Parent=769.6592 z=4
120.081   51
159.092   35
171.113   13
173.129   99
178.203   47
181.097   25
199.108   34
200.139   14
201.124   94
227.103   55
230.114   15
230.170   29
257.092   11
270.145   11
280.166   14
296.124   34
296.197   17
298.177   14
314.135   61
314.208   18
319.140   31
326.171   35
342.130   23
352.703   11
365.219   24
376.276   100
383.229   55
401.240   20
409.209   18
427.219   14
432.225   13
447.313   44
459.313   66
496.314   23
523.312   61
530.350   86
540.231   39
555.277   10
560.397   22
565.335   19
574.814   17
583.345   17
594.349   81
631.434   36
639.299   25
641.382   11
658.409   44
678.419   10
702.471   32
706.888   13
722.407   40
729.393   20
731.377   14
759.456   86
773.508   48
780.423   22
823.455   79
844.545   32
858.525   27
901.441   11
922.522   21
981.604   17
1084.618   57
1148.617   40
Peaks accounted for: 376.276 is y1, 523.312 is y2, 594.349 is y3, 722.407 is y4, 823.455 is y5, 922.522 is y6, 1148.617 is y8, 574.814 is y8^2, 731.377 is y11^2, 201.124 is b2, 314.208 is b3, 401.240 is b4, 459.313 is y2-64, 530.350 is y3-64, 658.409 is y4-64, 759.456 is y5-64, 858.525 is y6-64, 1084.618 is y8-64, 296.197 is b3-18, 383.229 is b4-18, 496.314 is b5-18, 583.345 is b6-18, 173.129 is a2, 280.166 is internal PTV-18, 296.124 is internal DPT-18, 298.177 is internal PTV, 314.135 is internal DPT, 319.140 is internal FGN, 326.171 is internal PEV, 342.130 is internal DPE, 427.219 is internal LPTD, 432.225 is internal FGNL, 540.231 is internal PTDPE, 555.277 is internal PEVTQ, 639.299 is internal PTDPEV, 120.081 is imm. F, 230.170 is intact tag
Call: TVISLSIGDPTVFGNLPTDPEVTQAM[Oxidation]K[TMT6plex]
Estimated confidence: 90%
Also possible: nothing close
Calculated mass: 3074.6049 Da
Cleavages seen: 11 of 26
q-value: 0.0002
Protein match: Tyrosine aminotransferase (Tat, Q8QZR1)
Position in protein: 72-98

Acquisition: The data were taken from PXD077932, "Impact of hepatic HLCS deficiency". Taxonomy: Mus musculus. The sample: run type: fraction series; material: liver; genotype: Hlcs floxed; time: 24 h fasted; tmt mix: eGFP-injected control and iCre-injected Hlcs liver knockout; fraction: 2. Enzyme used for proteolysis: trypsin. Instrument: Orbitrap Fusion Lumos; fragmentation: HCD.